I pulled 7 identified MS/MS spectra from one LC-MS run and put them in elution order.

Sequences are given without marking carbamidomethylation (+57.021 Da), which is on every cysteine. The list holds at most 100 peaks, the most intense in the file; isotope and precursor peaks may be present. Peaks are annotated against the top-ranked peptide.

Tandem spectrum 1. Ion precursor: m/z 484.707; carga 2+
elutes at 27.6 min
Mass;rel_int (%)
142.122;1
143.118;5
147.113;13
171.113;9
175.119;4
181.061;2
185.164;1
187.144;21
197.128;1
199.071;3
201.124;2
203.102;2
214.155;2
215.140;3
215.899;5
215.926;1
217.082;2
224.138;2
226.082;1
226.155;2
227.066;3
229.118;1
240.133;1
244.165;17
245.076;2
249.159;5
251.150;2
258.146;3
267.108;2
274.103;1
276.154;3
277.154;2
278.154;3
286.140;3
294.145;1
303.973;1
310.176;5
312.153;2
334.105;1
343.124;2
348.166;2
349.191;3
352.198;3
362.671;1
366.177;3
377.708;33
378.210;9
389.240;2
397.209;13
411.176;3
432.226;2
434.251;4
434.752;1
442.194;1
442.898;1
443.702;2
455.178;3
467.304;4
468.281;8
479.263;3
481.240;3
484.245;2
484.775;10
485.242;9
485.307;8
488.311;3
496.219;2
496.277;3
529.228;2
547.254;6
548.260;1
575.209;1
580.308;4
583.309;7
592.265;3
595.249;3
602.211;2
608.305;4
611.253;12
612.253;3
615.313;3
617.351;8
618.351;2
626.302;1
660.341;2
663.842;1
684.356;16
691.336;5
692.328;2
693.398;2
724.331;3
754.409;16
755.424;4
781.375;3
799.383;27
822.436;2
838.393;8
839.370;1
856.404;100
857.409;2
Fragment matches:
y1	147.113
y2	278.154
y3	349.191
y4	496.219
y5	611.253
y6	724.331
y6++	362.671
y7	839.370
b2	245.076
y4-CH4SO	432.226
y5-CH4SO	547.254
y6-CH4SO	660.341
y7-H2O++	411.176
b2-H2O	227.066
b4-H2O	455.178
b5-H2O	602.211
a2	217.082
y5-CH4SO isotope	548.260
y5 isotope	612.253
Candidate: EDIDM(ox)AMK
Confidence: 0.90
Also possible: nothing close
Modified residues: oxidation on M5 | Organism: Bos taurus
Probable co-eluting peptide: IGDTSVSYK/2 at m/z 485.25, with b2 171.113, b3 286.140, y2 310.176, y3 397.209, y4 496.277, y5 583.309, y6 684.356, y7 799.383, y8 856.404

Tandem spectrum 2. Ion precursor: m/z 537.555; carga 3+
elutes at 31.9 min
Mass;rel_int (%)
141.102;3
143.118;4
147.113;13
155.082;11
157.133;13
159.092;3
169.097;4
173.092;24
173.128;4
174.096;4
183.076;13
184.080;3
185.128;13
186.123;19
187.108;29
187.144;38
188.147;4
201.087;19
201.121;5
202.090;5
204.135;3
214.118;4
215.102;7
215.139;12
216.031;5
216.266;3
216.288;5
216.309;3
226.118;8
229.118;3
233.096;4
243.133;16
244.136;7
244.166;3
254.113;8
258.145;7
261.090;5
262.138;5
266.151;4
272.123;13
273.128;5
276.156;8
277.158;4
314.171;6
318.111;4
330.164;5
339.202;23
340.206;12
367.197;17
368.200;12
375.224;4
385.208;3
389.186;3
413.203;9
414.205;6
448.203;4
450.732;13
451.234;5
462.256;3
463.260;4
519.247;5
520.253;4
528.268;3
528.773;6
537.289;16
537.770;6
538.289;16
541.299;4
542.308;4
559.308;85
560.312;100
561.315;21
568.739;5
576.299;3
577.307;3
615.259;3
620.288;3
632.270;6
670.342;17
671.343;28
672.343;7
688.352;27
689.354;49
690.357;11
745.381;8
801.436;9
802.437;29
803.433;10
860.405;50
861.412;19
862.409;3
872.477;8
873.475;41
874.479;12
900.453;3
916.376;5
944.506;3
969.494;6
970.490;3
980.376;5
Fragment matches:
y1	147.113
y8	980.376
y10++	568.739
b2	215.102
y8-CH4SO	916.376
a2	187.108
Candidate: DVMEGVTADDHM(ox)M(ox)K
Confidence: 0.90
Also possible: nothing close
Modified residues: oxidation on M12 and oxidation on M13 | Organism: Bos taurus
Probable co-eluting peptide: EAALEPSVEK/2 at m/z 536.78, with b2 201.087, b3 272.123, y2 276.156, y3 375.224, b4 385.208, y4 462.256, y5 559.308, y6 688.352, y7 801.436, y8 872.477

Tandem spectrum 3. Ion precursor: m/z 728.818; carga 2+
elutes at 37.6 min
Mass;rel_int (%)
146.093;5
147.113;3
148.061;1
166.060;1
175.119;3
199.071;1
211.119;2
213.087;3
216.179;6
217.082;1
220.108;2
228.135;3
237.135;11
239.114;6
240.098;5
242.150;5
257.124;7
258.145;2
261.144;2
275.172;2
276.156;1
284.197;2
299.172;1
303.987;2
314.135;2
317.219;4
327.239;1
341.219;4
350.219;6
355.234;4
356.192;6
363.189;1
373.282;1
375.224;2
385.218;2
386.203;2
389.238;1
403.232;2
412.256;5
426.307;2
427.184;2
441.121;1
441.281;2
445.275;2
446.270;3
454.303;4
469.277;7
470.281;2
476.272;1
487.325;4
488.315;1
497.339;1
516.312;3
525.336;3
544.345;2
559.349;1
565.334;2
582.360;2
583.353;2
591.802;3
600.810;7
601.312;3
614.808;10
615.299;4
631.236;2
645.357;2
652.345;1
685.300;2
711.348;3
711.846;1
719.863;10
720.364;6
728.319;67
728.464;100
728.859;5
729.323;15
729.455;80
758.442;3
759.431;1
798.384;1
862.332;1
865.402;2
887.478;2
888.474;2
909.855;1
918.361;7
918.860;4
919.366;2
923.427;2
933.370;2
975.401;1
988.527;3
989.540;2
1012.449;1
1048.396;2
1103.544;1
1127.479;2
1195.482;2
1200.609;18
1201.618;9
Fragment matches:
y1	148.061
y2	261.144
y3	389.238
y4	476.272
y8	865.402
y9	1012.449
y10	1127.479
b2	217.082
b2-H2O	199.071
b4-H2O	427.184
b6-H2O	631.236
Candidate: ESIDM(ox)GMNSSKIE
Confidence: 0.90
Also possible: nothing close
Modified residues: oxidation on M5 | Organism: Bos taurus
Probable co-eluting peptide: QQPDTELEIQQK/2 at m/z 728.87, with y1 147.113, b2 257.124, y2 275.172, y3 403.232, y4 516.312, y5 645.357, y6 758.442, y7 887.478, y8 988.527, y10 1200.609

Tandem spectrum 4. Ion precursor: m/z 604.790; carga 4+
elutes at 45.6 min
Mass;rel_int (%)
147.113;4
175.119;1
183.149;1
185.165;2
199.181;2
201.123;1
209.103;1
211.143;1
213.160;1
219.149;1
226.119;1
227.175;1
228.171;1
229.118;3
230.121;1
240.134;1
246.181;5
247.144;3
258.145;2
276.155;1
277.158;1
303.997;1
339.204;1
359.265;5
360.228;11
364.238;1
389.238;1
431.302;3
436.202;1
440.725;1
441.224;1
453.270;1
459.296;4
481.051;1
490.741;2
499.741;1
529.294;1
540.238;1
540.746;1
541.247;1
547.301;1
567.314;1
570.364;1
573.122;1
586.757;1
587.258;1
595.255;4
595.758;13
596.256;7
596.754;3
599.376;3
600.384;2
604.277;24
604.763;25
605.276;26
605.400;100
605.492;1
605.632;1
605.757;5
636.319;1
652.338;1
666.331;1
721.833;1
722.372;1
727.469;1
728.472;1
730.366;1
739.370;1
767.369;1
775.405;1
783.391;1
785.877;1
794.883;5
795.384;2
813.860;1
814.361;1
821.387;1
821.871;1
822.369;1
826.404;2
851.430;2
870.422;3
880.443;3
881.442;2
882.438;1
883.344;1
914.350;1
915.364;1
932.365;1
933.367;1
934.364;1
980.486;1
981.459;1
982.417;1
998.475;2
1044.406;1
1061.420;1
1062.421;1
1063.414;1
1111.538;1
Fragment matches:
y1	147.113
y2	246.181
y6	652.338
y7	767.369
y8	880.443
y8++	440.725
y16++	821.387
b2	209.103
b5	547.301
b7	775.405
y2-H2O	228.171
b5-H2O	529.294
y8++ isotope	441.224
y8 isotope	881.442
y8 2nd isotope	882.438
Candidate: AHPLQLDPSSDSSNSIDGPDHVK
Confidence: 0.90
Also possible: nothing close
Modified residues: none | Organism: Bos taurus

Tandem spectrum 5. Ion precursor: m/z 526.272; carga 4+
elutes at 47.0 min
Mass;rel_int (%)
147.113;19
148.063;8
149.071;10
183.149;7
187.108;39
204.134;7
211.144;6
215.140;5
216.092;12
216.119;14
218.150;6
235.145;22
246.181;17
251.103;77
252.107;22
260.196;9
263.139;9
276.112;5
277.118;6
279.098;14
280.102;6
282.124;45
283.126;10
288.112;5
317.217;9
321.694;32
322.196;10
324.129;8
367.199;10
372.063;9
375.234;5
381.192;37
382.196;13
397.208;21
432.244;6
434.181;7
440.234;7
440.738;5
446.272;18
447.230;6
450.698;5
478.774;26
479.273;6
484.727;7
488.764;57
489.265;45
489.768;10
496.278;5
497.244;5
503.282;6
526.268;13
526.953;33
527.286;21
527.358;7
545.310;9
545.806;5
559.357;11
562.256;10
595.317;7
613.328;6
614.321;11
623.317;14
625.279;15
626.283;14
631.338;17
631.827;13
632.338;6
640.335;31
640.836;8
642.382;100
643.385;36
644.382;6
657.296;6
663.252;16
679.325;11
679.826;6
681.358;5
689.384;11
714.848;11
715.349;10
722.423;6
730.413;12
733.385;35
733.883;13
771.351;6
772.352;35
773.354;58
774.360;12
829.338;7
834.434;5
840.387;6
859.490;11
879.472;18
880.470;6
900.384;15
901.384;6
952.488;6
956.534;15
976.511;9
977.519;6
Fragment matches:
y1	147.113
y2	246.181
y8	879.472
y8++	440.234
y9	976.511
y9++	488.764
y10++	545.310
b6	657.296
b7	771.351
b8	900.384
b8++	450.698
b4-H2O	381.192
p++++	526.268
b4-H2O isotope	382.196
y8++ isotope	440.738
y9++ isotope	489.265
y9++ 2nd isotope	489.768
y10++ isotope	545.806
y8 isotope	880.470
b8 isotope	901.384
y9 isotope	977.519
Candidate: AGNREENEILPPDHLNGVK
Confidence: 0.90
Also possible: nothing close
Modified residues: none | Organism: Bos taurus

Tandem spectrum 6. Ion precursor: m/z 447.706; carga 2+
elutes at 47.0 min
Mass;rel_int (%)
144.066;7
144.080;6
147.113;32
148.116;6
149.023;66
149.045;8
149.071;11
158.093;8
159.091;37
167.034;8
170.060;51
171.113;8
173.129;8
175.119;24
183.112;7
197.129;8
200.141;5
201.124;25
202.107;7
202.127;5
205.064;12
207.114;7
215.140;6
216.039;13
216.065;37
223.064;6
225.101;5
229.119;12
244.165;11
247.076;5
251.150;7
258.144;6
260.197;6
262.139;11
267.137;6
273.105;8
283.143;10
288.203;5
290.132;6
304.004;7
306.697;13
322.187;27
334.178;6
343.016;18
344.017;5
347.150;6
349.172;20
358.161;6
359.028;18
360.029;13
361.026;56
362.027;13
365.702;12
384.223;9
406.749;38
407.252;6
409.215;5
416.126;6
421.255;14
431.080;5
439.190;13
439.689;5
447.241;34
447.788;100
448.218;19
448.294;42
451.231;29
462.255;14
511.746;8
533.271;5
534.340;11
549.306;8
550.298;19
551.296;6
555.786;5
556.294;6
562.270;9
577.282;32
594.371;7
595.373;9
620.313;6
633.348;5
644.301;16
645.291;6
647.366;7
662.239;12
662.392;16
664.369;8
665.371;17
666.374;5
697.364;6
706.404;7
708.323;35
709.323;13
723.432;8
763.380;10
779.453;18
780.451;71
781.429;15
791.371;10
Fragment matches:
y1	147.113
y2	262.139
y3	349.172
y4	462.255
y5	577.282
y6	708.323
a2	290.132
p-NH3++	439.190
imm W	159.091
y1 isotope	148.116
p-NH3++ isotope	439.689
y6 isotope	709.323
Candidate: WMDISDK
Confidence: 0.99
Also possible: nothing close
Modified residues: none | Organism: Bos taurus
Probable co-eluting peptide: TEREQFVEFR/3 at m/z 447.56, with y1 175.119, y2 322.187, y3 451.231, y4 550.298, b5 644.301, y5 697.364, b6 791.371

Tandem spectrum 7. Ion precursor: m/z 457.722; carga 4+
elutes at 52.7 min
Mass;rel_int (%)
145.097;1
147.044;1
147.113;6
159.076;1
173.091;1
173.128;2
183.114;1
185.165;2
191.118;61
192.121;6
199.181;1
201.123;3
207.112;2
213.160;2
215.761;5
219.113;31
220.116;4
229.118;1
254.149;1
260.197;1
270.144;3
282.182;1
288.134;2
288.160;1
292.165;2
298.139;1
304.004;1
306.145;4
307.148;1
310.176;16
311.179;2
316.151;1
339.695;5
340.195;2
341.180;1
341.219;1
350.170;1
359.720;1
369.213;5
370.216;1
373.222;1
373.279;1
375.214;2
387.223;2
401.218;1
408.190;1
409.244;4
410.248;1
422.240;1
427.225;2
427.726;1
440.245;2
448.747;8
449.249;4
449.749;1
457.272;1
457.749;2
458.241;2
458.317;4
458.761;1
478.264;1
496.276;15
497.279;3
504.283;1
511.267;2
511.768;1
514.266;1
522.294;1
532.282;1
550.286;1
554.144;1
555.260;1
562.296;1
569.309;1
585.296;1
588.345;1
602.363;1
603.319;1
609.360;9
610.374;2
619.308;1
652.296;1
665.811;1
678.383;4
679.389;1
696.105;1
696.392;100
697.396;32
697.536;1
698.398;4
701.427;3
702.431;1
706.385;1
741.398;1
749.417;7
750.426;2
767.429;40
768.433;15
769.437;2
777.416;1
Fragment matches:
y1	147.113
y2	260.197
y3	373.279
y6++	359.720
y9++	511.267
y9+++	341.180
y11++	619.308
b2	229.118
b3	316.151
b3-H2O	298.139
a2	201.123
a3	288.160
y9++ isotope	511.768
Candidate: LDSFQDTGMDHHALLK
Confidence: 0.90
Also possible: nothing close
Modified residues: none | Organism: Bos taurus

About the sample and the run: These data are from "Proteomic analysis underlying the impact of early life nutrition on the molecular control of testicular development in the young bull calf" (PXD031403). The sample was prepared from Bos taurus. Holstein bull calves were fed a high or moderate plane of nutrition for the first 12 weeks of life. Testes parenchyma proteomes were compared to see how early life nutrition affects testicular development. Recorded for this sample: material: testes parenchyma. Digestion of the proteins employed trypsin. Instrument used: Q Exactive. Fragmentation used: HCD.